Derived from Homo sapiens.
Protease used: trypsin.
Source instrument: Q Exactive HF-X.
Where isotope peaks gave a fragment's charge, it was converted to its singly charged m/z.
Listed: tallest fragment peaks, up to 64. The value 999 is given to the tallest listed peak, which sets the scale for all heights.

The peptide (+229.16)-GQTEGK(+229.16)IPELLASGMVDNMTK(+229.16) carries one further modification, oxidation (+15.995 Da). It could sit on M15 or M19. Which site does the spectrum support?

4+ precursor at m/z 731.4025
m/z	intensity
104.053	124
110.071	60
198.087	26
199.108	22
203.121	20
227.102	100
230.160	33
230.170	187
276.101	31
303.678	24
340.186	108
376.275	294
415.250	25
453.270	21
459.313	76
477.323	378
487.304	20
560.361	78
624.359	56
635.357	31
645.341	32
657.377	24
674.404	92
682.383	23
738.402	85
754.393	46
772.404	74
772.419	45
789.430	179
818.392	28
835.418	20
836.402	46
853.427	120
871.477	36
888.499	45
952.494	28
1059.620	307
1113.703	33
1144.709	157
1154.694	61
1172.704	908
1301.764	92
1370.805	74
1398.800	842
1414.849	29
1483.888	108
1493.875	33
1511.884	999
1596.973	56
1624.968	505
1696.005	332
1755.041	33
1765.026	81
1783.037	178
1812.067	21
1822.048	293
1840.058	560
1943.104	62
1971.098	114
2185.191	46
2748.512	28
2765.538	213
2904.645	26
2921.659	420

M19, not M15, is consistent with y4 at 738.402, y5 at 853.427 and b15 at 1971.098. The answer is M19, corresponding to (+229.16)-GQTEGK(+229.16)IPELLASGMVDNM(+15.99)TK(+229.16).

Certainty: 99%
Ion assignments: b10 at 1511.884, b7 at 1172.704, b9 at 1398.800, b14 at 1840.058, b11 at 1624.968, y2 at 477.323, b12 at 1696.005, b6 at 1059.620, y1 at 376.275, b14-H2O at 1822.048, tag ion at 230.170, y5-CH4SO at 789.430, b13 at 1783.037, a7 at 1144.709, immonium M at 104.053, y5 at 853.427, b15 at 1971.098, a10 at 1483.888, internal IPE at 340.186, internal PE at 227.102, y4-CH4SO at 674.404, y4 at 738.402, b13-H2O at 1765.026, y3-CH4SO at 560.361, y2-H2O at 459.313, a9 at 1370.805, a15 at 1943.104, b7-H2O at 1154.694, y3 at 624.359, a11 at 1596.973, y12-NH3²⁺ at 754.393, b17 at 2185.191, y5-NH3 at 836.402, y6-CH4SO at 888.499, a13 at 1755.041, y2-H2O²⁺ at 230.160, b10-H2O at 1493.875, b4 at 645.341, internal SGM at 276.101, y6 at 952.494, b2 at 415.250, y3-H2O²⁺ at 303.678, internal PE-CO at 199.108, a14 at 1812.067, internal IPEL at 453.270, y5-H2O at 835.418